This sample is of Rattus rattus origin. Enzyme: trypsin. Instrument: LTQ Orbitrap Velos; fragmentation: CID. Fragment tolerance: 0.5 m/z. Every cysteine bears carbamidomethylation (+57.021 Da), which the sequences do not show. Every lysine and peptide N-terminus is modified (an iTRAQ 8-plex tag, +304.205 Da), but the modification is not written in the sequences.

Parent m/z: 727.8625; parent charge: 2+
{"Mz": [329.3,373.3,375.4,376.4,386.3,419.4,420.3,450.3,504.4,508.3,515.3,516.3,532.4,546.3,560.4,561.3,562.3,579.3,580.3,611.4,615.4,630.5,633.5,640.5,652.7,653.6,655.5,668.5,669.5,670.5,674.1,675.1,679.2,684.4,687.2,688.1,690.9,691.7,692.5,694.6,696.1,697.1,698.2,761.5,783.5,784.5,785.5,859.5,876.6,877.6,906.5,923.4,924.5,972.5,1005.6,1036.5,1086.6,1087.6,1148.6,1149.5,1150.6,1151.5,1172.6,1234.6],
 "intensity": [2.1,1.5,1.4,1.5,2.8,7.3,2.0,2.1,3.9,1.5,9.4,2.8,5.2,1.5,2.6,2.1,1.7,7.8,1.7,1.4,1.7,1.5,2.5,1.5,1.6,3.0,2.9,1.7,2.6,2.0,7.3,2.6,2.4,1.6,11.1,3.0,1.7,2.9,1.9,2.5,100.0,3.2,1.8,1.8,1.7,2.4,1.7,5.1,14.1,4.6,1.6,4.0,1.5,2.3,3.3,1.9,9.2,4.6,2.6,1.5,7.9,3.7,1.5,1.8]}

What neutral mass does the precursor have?
1453.710 Da, i.e. (m/z − 1.00728) × 2.

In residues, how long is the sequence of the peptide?
9 residues in total.

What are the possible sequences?
NLTQDEM[Oxidation]QR
Est. probability: 99%
Alternative assignments: none close

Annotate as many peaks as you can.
{"y3": 450.3, "y4": 579.3, "y7": 923.4, "b1": 419.4, "b2": 532.4, "b3": 633.5, "b4": 761.5, "b5": 876.6, "b6": 1005.6, "b2-NH3": 515.3, "b5-NH3": 859.5, "a2": 504.4, "b1 isotope": 420.3, "b2-NH3 isotope": 516.3, "y4 isotope": 580.3, "b5 isotope": 877.6, "y7 isotope": 924.5}